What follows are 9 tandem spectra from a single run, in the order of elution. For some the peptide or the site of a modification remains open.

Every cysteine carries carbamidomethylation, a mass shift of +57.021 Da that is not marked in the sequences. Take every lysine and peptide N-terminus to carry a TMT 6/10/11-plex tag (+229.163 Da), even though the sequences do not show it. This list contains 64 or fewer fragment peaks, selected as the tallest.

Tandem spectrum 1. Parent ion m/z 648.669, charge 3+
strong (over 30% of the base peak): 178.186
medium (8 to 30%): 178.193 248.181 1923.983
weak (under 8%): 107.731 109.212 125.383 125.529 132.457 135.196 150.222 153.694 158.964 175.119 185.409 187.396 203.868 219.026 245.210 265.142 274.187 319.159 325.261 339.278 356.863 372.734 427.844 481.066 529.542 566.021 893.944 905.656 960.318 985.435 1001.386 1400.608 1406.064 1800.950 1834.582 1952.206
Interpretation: none found

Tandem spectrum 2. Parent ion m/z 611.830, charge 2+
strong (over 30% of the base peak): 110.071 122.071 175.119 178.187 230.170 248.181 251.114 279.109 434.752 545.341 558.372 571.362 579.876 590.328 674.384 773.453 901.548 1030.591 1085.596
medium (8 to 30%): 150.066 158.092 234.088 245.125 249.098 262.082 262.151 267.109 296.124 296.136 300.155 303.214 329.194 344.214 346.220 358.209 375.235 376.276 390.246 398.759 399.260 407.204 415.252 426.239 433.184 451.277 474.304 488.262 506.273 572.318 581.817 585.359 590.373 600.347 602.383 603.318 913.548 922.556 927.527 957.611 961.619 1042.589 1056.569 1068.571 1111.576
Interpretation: no reliable match

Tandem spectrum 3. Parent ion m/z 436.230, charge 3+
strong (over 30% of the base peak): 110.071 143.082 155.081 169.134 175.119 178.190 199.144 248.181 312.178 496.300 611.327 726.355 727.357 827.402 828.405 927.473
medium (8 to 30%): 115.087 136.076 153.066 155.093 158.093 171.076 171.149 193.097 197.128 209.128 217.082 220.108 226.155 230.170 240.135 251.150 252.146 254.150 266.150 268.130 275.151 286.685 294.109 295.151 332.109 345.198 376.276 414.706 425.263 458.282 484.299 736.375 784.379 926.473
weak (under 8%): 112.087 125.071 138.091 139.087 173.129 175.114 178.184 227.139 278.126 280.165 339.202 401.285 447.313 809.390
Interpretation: no reliable match

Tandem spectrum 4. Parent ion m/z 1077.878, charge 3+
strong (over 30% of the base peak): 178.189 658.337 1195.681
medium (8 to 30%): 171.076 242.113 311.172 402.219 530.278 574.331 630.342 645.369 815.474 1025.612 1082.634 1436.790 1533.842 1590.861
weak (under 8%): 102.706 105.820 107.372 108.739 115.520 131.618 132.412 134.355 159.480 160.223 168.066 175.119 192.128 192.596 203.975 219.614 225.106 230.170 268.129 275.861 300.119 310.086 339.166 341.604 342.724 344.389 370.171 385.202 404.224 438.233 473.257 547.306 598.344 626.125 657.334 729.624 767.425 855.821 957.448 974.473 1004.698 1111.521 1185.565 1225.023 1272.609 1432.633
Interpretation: no confident match

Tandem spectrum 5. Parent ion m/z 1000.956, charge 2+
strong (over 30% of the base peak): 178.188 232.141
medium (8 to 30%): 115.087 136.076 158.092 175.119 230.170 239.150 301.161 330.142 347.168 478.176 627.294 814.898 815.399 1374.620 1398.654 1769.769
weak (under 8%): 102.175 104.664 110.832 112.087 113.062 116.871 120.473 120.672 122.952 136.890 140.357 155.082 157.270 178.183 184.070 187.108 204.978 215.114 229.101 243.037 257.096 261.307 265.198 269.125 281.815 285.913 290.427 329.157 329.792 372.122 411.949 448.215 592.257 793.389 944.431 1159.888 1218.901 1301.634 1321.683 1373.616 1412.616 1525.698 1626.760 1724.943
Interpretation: not identified

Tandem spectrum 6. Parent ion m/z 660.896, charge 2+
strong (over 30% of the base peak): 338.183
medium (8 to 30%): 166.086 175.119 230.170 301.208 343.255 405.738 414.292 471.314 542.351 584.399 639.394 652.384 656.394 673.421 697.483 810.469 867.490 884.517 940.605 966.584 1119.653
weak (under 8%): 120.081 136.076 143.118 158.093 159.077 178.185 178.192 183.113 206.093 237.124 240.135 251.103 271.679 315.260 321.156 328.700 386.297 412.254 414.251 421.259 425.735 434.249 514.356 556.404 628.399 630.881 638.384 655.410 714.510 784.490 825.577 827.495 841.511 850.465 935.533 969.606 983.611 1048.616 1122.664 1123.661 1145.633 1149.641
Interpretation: LGALAASGLYR [65%]
Fragment ions: y1 = 175.119, y2 = 338.183, b1 = 343.255, b3 = 471.314, b4 = 584.399, b9 = 983.611, y1-NH3 = 158.093, y2-NH3 = 321.156, a1 = 315.260, a4 = 556.404, parent-NH3++ = 652.384, imm Y = 136.076, cleaved tag = 230.170

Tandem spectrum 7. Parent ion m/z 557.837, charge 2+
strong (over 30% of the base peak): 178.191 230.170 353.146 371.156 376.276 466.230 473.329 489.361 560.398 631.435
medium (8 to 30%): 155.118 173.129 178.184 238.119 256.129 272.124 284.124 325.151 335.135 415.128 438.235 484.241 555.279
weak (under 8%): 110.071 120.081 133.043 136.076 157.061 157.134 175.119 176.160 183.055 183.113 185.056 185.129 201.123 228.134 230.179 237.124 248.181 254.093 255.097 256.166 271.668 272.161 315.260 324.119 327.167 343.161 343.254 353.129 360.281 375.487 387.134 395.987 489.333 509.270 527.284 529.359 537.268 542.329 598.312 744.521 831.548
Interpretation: unidentified

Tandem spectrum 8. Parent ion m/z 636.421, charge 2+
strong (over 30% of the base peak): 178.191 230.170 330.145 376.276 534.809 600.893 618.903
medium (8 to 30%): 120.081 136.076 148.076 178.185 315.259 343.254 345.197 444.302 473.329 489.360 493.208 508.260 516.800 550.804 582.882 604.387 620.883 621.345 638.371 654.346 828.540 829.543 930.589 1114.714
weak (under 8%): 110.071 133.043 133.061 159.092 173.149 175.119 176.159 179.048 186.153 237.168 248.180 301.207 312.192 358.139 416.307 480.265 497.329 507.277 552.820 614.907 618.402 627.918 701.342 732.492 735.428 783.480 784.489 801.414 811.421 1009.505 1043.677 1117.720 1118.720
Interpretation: LTPLELK [45%]
Fragment ions: y1 = 376.276, y2 = 489.360, y3 = 618.402, y5 = 828.540, b1 = 343.254, b2 = 444.302, b5 = 783.480, a1 = 315.259, a2 = 416.307, cleaved tag = 230.170

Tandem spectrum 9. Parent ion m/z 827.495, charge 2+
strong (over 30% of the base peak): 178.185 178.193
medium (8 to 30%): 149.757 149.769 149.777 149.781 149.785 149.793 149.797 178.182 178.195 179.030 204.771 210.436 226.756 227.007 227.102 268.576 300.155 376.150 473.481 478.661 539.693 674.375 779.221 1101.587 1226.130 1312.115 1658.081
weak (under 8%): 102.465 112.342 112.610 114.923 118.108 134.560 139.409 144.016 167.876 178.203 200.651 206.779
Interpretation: unidentified

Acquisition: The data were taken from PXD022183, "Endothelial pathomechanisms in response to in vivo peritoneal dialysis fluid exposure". Sample organism: Homo sapiens. The study examines how exposure to conventional glucose-based peritoneal dialysis fluid changes the proteome of peritoneal vascular endothelium. Omental arterioles were micro-dissected from biopsies of children on peritoneal dialysis and of age-matched controls with normal renal function, then compared by TMT multiplexed proteomics; a parallel in vitro endothelial cell model tested dialysis fluid with and without alanyl-glutamine. Cleavage enzyme: trypsin. Instrument: Q Exactive; fragmentation: HCD.